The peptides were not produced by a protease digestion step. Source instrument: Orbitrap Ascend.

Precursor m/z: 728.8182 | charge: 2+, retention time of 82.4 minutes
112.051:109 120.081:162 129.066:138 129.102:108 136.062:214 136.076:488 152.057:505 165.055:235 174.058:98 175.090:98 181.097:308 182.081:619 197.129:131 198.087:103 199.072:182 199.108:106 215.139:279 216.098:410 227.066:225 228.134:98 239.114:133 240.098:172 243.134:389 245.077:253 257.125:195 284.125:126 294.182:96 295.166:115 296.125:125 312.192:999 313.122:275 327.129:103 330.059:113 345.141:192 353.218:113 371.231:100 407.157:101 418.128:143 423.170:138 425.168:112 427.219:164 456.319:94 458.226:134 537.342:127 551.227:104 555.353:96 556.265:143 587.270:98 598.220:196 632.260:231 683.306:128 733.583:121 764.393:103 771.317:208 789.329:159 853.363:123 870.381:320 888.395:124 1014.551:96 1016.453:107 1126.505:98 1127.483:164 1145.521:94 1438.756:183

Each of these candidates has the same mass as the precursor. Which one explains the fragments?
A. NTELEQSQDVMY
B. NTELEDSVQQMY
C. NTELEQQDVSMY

Candidate B.

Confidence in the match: confident
Fragment annotation:
  182.081 y1
  136.076 immonium Y
  216.098 b2
  313.122 y2
  771.317 b7-H2O
  345.141 b3
  199.072 b2-NH3
  1127.483 b10-NH3
  789.329 b7
  423.170 y3-H2O
  458.226 b4
  888.395 b8
  1016.453 b9
  551.227 y4-H2O
  198.087 b2-H2O
  327.129 b3-H2O
  1126.505 b10-H2O
  587.270 b5